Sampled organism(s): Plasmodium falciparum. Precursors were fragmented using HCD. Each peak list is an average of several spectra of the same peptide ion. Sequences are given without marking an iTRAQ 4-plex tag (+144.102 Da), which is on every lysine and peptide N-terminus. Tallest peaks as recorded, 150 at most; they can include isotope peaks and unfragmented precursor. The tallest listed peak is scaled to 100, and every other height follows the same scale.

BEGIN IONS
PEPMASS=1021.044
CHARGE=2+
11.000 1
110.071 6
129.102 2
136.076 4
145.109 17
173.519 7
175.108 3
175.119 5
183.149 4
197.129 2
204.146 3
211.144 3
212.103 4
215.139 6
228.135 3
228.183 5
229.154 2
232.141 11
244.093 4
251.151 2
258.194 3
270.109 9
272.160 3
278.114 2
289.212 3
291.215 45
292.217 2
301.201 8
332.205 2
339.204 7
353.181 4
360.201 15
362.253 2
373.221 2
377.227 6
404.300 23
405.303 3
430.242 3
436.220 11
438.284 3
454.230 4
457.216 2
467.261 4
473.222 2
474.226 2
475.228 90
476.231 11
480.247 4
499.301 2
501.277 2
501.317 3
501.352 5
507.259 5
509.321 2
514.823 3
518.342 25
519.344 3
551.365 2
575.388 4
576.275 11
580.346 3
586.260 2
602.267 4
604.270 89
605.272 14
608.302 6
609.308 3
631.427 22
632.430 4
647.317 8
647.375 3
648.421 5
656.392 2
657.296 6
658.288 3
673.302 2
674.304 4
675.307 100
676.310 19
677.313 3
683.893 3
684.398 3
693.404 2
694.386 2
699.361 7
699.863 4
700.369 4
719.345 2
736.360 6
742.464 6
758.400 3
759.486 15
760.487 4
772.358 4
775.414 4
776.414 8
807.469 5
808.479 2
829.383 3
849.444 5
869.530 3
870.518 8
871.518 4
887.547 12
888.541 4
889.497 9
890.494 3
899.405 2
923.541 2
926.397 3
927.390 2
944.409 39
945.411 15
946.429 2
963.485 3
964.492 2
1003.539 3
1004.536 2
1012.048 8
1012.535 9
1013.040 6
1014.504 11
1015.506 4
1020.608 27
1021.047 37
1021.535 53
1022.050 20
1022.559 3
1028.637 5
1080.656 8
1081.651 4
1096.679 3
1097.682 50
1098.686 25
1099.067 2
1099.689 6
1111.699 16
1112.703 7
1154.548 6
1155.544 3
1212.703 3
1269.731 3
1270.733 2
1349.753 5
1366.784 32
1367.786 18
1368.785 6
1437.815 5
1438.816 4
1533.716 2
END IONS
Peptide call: SQDEAPGDPIQQLNLK [99%]
Modifications: only the fixed ones
Theoretical neutral mass: 2040.0731 Da
Matched intensity: 77%
Order not fixed by the main ion series: P9-I10
Ion assignments:
whole tag: 145.109
int(PI-CO): 183.149
a1: 204.146
int(PI): 211.144
int(LN): 228.135
b1: 232.141
int(QD): 244.093
int(PGD): 270.109
y1: 291.215
y1 isotope: 292.217
a2: 332.205
int(PIQ): 339.204
b2: 360.201
y2: 404.300
y2 isotope: 405.303
int(DPIQ): 454.230
b3-H2O: 457.216
int(PIQQ): 467.261
b3: 475.228
b3 isotope: 476.231
int(PGDPI): 480.247
y3-NH3: 501.317
y3: 518.342
y3 isotope: 519.344
a4: 576.275
int(PIQQL): 580.346
b4-H2O: 586.260
b4: 604.270
b4 isotope: 605.272
int(PGDPIQ): 608.302
int(PGDPIQ) isotope: 609.308
y4: 631.427
y4 isotope: 632.430
a5: 647.317
b5-H2O: 657.296
b5-NH3: 658.288
b5: 675.307
b5 isotope: 676.310
b5 2nd isotope: 677.313
y11 2+: 683.893
y11 2+ isotope: 684.398
int(PIQQLN): 694.386
y5-NH3: 742.464
y5: 759.486
y5 isotope: 760.487
b6: 772.358
b7: 829.383
y6-NH3: 870.518
y6-NH3 isotope: 871.518
y6: 887.547
y6 isotope: 888.541
b8-H2O: 926.397
b8-H2O isotope: 927.390
b8: 944.409
b8 isotope: 945.411
b8 2nd isotope: 946.429
precursor-H2O 2+: 1012.048
precursor-NH3 2+: 1012.535
precursor-NH3 2+ isotope: 1013.040
precursor 2+: 1021.047
precursor 2+ isotope: 1021.535
precursor 2+ 2nd isotope: 1022.050
precursor 2+ 3rd isotope: 1022.559
y8-NH3: 1080.656
y8-NH3 isotope: 1081.651
y8: 1097.682
y8 isotope: 1098.686
y8 2nd isotope: 1099.689
b10: 1154.548
b10 isotope: 1155.544
y9: 1212.703
y10: 1269.731
y10 isotope: 1270.733
y11-NH3: 1349.753
y11: 1366.784
y11 isotope: 1367.786
y11 2nd isotope: 1368.785
y12: 1437.815
y12 isotope: 1438.816